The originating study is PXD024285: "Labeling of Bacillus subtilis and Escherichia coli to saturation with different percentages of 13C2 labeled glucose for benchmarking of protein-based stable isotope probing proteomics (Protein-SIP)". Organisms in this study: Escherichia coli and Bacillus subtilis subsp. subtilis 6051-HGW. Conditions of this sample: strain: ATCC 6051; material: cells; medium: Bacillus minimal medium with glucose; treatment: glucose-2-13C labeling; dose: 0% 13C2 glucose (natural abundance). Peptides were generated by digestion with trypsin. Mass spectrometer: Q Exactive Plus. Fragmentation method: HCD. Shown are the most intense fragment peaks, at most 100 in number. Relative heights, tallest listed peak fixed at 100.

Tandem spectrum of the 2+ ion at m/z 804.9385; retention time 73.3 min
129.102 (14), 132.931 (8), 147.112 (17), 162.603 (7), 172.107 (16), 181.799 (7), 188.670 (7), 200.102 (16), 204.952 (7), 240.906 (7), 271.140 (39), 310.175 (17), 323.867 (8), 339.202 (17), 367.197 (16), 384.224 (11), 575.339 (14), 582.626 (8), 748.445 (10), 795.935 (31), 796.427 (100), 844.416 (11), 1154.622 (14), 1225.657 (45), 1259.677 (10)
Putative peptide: QAAIADKYLNQFVK
Chance of being right: 90%
Formula: C74H117N19O21
Intensity explained: 74%
Protein match: FMN-dependent NADH:quinone oxidoreductase 1 (azoR1, O35022)
Residues: 76-89
Observed mass: 1607.862 Da
Interpreted peaks:
- 129.102: y1-H2O
- 147.112: y1
- 172.107: a2
- 200.102: b2
- 271.140: b3
- 367.197: b4-NH3
- 384.224: b4
- 748.445: y6
- 795.935: precursor-H2O²⁺
- 796.427: precursor-NH3²⁺
- 844.416: b8-NH3
- 1154.622: y9
- 1225.657: y10